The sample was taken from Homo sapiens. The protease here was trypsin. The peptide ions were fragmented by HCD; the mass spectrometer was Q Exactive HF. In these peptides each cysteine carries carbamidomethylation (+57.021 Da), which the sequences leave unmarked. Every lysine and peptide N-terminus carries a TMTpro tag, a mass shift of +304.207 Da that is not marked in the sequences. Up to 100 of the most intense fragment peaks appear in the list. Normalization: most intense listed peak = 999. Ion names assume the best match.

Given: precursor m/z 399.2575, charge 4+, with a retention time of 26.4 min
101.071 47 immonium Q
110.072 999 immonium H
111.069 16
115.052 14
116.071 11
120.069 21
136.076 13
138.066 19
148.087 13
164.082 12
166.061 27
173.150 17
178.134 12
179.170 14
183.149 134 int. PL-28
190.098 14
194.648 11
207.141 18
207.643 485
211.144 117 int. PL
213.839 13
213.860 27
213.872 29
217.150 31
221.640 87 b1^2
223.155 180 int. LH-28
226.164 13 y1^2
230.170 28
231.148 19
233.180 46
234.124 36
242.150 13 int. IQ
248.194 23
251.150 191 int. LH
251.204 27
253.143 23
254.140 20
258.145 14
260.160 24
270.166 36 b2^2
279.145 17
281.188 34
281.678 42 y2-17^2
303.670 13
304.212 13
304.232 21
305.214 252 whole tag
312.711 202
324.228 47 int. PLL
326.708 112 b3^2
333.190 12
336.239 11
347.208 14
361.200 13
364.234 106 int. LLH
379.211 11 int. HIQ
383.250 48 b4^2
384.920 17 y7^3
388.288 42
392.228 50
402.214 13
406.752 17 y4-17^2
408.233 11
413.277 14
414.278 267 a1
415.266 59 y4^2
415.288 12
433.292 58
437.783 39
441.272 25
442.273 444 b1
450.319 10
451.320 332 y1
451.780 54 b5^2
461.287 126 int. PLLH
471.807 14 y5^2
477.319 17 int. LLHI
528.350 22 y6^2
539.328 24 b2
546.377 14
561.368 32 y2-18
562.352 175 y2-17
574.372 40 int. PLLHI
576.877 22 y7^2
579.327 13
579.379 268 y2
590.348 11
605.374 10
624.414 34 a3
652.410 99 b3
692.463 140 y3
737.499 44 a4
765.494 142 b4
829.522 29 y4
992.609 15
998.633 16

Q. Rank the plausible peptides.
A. HPLLHIQK (0.99)

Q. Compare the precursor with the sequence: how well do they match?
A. Calculated m/z 399.2576 implies an error of -0.2 ppm.

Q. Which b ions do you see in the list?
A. b1, b2, b3, b4 and b5.